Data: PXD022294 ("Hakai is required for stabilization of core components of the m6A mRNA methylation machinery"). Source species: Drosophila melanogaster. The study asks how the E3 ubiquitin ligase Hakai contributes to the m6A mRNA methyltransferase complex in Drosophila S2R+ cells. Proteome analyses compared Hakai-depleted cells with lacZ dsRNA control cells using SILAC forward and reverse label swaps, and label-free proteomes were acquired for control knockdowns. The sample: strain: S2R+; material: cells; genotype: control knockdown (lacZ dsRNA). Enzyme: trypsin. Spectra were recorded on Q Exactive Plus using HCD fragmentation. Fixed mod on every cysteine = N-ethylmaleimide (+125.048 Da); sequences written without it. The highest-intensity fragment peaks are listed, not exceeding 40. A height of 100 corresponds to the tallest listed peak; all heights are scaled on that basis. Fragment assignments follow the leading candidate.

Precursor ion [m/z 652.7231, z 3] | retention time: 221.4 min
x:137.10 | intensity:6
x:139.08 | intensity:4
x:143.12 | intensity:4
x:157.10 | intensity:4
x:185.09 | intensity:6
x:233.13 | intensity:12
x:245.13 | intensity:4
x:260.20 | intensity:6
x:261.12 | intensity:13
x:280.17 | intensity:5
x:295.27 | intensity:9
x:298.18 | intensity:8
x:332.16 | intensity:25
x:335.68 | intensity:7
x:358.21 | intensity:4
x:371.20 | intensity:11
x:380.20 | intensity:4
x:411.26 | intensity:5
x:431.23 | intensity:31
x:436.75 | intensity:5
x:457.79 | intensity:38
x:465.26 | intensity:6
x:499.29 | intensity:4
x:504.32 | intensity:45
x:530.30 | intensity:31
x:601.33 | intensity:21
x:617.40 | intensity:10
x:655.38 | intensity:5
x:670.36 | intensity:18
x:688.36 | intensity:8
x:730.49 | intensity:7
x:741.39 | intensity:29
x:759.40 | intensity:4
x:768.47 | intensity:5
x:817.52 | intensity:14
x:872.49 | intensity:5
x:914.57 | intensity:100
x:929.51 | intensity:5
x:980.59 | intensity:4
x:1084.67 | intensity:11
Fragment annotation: 260.20 [y2]; 504.32 [y4]; 617.40 [y5]; 730.49 [y6]; 817.52 [y7]; 914.57 [y8]; 457.79 [y8²⁺]; 1084.67 [y10]; 261.12 [b2]; 332.16 [b3]; 431.23 [b4]; 530.30 [b5]; 601.33 [b6]; 688.36 [b7]; 759.40 [b8]; 872.49 [b9]; 929.51 [b10]; 670.36 [b7-H2O]; 741.39 [b8-H2O]; 233.13 [a2]; 157.10 [int(PS-CO)]; 185.09 [int(PS)]; 245.13 [int(PF)]; 280.17 [int(IPS-H2O)]; 298.18 [int(IPS)]; 358.21 [int(LPF)]; 411.26 [int(IPSL)]; 655.38 [int(PSLLPF)]
Best hit: (ac)-AFAVVASALGIPSLLPFLK
Estimated probability: 0.85
Calculated mass: 1955.1496 Da; Precursor error: -1.1 ppm; Cleavages seen: 15 of 18; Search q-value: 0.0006; Measured neutral mass: 1955.147 Da; Order taken from the database: A1-F2, P16-F17, L18-K19